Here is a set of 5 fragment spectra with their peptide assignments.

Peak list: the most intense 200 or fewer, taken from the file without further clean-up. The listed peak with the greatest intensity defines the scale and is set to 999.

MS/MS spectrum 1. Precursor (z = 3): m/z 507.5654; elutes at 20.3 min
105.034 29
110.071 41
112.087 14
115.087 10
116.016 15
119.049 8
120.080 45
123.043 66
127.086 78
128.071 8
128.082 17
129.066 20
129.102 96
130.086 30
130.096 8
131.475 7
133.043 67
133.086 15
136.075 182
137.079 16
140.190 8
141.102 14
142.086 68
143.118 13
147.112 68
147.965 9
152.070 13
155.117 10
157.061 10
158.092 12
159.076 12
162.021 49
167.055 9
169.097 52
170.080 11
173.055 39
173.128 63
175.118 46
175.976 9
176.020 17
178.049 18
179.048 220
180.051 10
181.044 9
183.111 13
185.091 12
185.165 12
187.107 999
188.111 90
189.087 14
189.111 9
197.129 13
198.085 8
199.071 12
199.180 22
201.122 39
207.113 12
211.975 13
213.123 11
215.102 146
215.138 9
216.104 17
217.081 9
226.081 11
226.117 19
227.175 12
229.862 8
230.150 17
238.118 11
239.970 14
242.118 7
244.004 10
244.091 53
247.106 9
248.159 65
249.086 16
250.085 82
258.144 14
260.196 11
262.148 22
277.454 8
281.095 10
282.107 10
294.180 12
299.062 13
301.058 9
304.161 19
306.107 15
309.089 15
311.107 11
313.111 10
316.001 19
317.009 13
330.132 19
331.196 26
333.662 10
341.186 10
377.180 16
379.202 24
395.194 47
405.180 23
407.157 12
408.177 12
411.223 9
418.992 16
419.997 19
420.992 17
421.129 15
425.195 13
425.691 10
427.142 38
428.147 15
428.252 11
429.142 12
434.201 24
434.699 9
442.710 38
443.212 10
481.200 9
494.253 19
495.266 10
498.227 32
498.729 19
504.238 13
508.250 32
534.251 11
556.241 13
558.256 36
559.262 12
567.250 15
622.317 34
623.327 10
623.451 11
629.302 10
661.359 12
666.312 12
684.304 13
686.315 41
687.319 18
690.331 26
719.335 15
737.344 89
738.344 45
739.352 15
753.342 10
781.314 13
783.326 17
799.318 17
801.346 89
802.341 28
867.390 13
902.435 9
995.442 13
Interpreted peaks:
179.048 → y1
250.085 → y2
567.250 → b5
666.312 → b6
333.662 → b6 2+
753.342 → b7
377.180 → b7 2+
867.390 → b8
434.201 → b8 2+
995.442 → b9
498.227 → b9 2+
226.117 → b2-H2O
425.195 → b8-H2O 2+
425.691 → b8-NH3 2+
110.071 → immonium H
133.043 → immonium C(cam)
136.075 → immonium Y
137.079 → immonium Y M+1
180.051 → y1 M+1
434.699 → b8 2+ M+1
498.729 → b9 2+ M+1
Candidate: KDHADVSNQLYAC[Carbamidomethyl] - 0.85
PTMs: carbamidomethylation on C13
Chemical formula: C63H97N19O23S
Calculated mass: 1519.6725 Da
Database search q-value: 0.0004

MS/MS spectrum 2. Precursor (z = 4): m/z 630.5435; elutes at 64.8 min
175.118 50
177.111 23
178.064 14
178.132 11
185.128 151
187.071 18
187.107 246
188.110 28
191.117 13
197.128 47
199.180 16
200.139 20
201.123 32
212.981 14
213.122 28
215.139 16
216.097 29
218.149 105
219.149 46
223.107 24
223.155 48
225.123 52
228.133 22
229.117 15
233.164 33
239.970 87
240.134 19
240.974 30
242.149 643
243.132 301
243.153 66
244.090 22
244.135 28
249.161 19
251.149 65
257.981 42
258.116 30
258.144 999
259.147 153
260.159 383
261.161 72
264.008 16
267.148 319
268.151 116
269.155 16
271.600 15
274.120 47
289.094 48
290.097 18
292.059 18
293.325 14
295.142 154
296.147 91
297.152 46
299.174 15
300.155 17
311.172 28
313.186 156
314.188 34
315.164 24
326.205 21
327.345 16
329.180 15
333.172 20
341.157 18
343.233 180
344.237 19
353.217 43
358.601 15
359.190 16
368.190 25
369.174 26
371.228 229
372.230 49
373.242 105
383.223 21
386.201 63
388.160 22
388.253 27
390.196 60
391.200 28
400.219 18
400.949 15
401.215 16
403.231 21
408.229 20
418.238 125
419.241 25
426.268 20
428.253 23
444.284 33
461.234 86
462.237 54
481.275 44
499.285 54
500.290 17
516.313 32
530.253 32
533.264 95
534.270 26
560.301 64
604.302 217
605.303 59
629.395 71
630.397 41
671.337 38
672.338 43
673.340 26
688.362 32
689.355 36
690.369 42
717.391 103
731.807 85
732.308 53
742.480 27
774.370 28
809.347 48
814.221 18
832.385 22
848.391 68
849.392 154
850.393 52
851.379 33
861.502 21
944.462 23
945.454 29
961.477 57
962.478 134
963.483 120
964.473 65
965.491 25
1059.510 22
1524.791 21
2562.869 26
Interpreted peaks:
175.118 → y1
418.238 → y4
533.264 → y5
604.302 → y6
717.391 → y7
359.190 → y7 2+
251.149 → b2
774.370 → b6
944.462 → b8
1059.510 → b9
530.253 → b9 2+
731.807 → b12 2+
401.215 → y4-NH3
223.155 → a2
419.241 → y4 M+1
534.270 → y5 M+1
605.303 → y6 M+1
732.308 → b12 2+ M+1
Candidate: HLAWHEGLDQC[Carbamidomethyl]DPGWLADGSVR - 0.90
PTMs: carbamidomethylation on C11
Chemical formula: C110H159N33O34S
Calculated mass: 2518.1448 Da
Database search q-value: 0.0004

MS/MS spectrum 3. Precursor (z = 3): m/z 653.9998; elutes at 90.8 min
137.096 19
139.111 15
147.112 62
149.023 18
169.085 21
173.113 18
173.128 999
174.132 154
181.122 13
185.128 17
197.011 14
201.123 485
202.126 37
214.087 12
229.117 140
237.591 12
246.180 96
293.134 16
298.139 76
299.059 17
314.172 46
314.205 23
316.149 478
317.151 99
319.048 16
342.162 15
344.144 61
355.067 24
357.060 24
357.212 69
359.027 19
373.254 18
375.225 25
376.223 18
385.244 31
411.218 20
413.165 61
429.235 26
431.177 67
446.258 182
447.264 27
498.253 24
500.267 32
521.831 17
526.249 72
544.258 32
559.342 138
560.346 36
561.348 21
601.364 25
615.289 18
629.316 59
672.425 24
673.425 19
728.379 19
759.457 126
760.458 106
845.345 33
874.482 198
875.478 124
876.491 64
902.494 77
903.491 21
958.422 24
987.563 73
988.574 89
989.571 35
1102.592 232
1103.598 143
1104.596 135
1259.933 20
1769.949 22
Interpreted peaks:
147.112 → y1
246.180 → y2
375.225 → y3
446.258 → y4
559.342 → y5
672.425 → y6
759.457 → y7
874.482 → y8
987.563 → y9
1102.592 → y10
357.212 → y3-H2O
429.235 → y4-NH3
298.139 → LDS-H2O internal
314.205 → SII internal
316.149 → LDS internal
344.144 → DLD internal
385.244 → SIIA internal
431.177 → DLDS internal
317.151 → LDS internal M+1
447.264 → y4 M+1
560.346 → y5 M+1
561.348 → y5 M+2
673.425 → y6 M+1
760.458 → y7 M+1
875.478 → y8 M+1
988.574 → y9 M+1
989.571 → y9 M+2
1103.598 → y10 M+1
1104.596 → y10 M+2
Candidate: MDNNRNLDLDSIIAEVK - 0.99
PTMs: none
Chemical formula: C81H138N24O30S
Calculated mass: 1958.9731 Da
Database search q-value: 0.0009

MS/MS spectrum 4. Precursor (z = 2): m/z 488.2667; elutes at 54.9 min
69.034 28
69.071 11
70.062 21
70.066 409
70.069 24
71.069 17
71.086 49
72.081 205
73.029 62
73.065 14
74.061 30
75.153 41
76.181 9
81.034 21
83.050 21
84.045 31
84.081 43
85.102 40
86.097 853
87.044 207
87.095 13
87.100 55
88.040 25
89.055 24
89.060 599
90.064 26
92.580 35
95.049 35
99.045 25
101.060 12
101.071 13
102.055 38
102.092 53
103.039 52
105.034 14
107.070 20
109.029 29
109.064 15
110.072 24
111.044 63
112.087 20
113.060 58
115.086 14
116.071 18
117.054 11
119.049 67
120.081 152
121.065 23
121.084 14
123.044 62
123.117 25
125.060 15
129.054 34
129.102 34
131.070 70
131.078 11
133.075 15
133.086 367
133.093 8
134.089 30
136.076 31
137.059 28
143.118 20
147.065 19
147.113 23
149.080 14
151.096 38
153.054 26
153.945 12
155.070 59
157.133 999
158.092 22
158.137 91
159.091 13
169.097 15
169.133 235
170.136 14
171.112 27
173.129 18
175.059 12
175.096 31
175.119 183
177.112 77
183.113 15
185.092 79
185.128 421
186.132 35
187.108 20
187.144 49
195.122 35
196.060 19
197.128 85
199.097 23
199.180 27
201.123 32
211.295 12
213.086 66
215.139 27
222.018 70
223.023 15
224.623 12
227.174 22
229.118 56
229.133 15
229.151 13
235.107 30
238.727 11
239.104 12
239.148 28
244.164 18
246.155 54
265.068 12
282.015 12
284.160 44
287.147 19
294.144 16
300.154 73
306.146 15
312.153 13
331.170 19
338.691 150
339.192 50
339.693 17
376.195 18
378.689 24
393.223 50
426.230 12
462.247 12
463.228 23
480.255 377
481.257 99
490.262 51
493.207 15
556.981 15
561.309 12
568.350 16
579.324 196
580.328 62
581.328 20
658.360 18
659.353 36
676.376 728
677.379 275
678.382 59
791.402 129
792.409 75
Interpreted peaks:
175.119 → y1
246.155 → y2
393.223 → y3
480.255 → y4
579.324 → y5
676.376 → y6
338.691 → y6 2+
791.402 → y7
185.128 → b2
300.154 → b3
158.092 → y1-NH3
376.195 → y3-NH3
462.247 → y4-H2O
463.228 → y4-NH3
561.309 → y5-H2O
658.360 → y6-H2O
659.353 → y6-NH3
157.133 → a2
169.097 → VS-H2O internal
169.133 → PV-CO internal
185.092 → DP-CO internal
187.108 → VS internal
197.128 → PV internal
201.123 → LD-CO internal
213.086 → DP internal
229.118 → LD internal
235.107 → SF internal
284.160 → PVS internal
306.146 → SFA internal
312.153 → DPV internal
70.066 → immonium P
72.081 → immonium V
86.097 → immonium L/I
88.040 → immonium D
112.087 → immonium R-NH3
120.081 → immonium F
71.069 → immonium P M+1
87.100 → immonium L/I M+1
121.084 → immonium F M+1
158.137 → a2 M+1
170.136 → PV-CO internal M+1
186.132 → b2 M+1
339.192 → y6 2+ M+1
339.693 → y6 2+ M+2
481.257 → y4 M+1
580.328 → y5 M+1
581.328 → y5 M+2
677.379 → y6 M+1
678.382 → y6 M+2
792.409 → y7 M+1
Candidate: ALDPVSFAR - 0.99
PTMs: none
Chemical formula: C44H70N12O13
Calculated mass: 974.5185 Da
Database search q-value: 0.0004

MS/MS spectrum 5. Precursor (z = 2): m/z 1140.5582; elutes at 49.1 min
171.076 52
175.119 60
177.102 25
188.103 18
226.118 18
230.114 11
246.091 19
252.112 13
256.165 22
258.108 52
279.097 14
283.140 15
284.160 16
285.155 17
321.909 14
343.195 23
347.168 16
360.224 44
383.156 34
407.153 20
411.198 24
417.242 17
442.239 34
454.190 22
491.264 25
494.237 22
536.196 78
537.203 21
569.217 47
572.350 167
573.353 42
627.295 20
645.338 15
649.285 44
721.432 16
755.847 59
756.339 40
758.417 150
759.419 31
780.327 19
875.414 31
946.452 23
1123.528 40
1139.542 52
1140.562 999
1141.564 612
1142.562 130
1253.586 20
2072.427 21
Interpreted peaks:
175.119 → y1
572.350 → y5
758.417 → y7
407.153 → b3
536.196 → b4
649.285 → b5
442.239 → y4-NH3
285.155 → ING internal
537.203 → b4 M+1
573.353 → y5 M+1
759.419 → y7 M+1
Candidate: YENELC[Carbamidomethyl]LRQSVEADINGLR as its M+1 isotope - 0.90
PTMs: carbamidomethylation on C6
Chemical formula: C95H155N29O34S
Calculated mass: 2278.1012 Da
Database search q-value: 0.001

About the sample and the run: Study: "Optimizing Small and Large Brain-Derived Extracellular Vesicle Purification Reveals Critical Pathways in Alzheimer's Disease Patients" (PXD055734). Taxon: Homo sapiens. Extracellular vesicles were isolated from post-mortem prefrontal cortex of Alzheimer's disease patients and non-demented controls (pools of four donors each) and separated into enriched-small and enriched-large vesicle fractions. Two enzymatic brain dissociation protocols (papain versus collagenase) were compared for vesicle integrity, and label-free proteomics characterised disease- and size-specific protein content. Peptides were generated by digestion with trypsin. For these measurements the instrument was Q Exactive and fragmentation was done by HCD.